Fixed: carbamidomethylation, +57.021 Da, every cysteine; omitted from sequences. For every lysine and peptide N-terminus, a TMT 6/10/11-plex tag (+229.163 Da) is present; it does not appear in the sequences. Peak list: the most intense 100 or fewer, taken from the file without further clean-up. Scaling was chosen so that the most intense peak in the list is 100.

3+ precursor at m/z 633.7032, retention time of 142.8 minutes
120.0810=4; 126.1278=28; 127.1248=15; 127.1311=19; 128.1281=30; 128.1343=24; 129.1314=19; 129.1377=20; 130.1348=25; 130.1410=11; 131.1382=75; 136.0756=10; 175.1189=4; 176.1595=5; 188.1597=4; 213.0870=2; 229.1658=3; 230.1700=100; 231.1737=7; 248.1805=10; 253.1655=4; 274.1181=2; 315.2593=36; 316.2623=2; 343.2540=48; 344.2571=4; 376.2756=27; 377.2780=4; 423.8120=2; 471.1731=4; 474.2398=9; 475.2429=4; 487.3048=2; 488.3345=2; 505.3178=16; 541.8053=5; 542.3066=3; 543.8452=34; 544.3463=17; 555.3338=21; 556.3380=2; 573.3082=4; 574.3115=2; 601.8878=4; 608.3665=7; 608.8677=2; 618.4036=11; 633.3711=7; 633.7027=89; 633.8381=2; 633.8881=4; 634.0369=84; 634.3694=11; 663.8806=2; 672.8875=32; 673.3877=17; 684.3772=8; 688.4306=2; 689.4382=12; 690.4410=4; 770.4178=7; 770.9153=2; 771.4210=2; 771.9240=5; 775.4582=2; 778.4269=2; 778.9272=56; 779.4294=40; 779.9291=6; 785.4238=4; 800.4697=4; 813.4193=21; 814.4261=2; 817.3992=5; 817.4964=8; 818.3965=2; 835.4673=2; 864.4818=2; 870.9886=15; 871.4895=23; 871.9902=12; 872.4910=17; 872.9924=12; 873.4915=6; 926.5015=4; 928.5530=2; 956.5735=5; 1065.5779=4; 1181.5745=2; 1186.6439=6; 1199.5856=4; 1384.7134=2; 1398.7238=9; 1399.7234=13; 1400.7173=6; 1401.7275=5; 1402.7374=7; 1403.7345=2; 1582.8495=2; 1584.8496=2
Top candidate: IPDEELRQALEK
Confidence in the match: near certain
Chemical formula: C78[13C]8H145N19[15N]2O26
Theoretical neutral mass: 1898.0879 Da
Intensity explained: 81%
Observed mass: 1898.088 Da
Residues the ladder does not order: P2-D3
Ions assigned: y1 at 376.2756 | y2 at 505.3178 | y2²⁺ at 253.1655 | y3 at 618.4036 | y4 at 689.4382 | y5 at 817.4964 | y6²⁺ at 487.3048 | y7²⁺ at 543.8452 | y8²⁺ at 608.3665 | y9²⁺ at 672.8875 | y11²⁺ at 778.9272 | b1 at 343.2540 | b3 at 555.3338 | b4 at 684.3772 | b5 at 813.4193 | b6 at 926.5015 | b7²⁺ at 541.8053 | y5-NH3 at 800.4697 | y6-NH3 at 956.5735 | y9-H2O²⁺ at 663.8806 | y11-NH3²⁺ at 770.4178 | b7-NH3 at 1065.5779 | a1 at 315.2593 | a5 at 785.4238 | prec³⁺ at 633.7027 | int PD at 213.0870 | int PDEE at 471.1731 | cleaved tag at 230.1700 | reporter at 126.1278 | reporter at 127.1248 | reporter at 127.1311 | reporter at 128.1281 | reporter at 128.1343 | reporter at 129.1314 | reporter at 129.1377 | reporter at 130.1348 | reporter at 130.1410 | reporter at 131.1382 | cleaved tag+i at 231.1737 | a1+i at 316.2623 | b1+i at 344.2571 | y1+i at 377.2780 | b7²⁺+i at 542.3066 | y7²⁺+i at 544.3463 | b3+i at 556.3380 | y8²⁺+i at 608.8677 | prec³⁺+i at 634.0369 | prec³⁺+2i at 634.3694 | y9²⁺+i at 673.3877 | y4+i at 690.4410 | y11-NH3²⁺+i at 770.9153 | y11-NH3²⁺+2i at 771.4210 | y11²⁺+i at 779.4294 | y11²⁺+2i at 779.9291 | b5+i at 814.4261

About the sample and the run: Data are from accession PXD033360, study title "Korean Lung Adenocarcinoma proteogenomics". The sample derives from Homo sapiens. The sample: material: lung tissue; clinical group: never-smoker lung adenocarcinoma without EGFR or ALK alteration; extract: tryptic peptides, high-pH reversed-phase fraction, global proteome; fraction: 10. Proteolysis was carried out with trypsin. Instrument and fragmentation method: Q Exactive, HCD.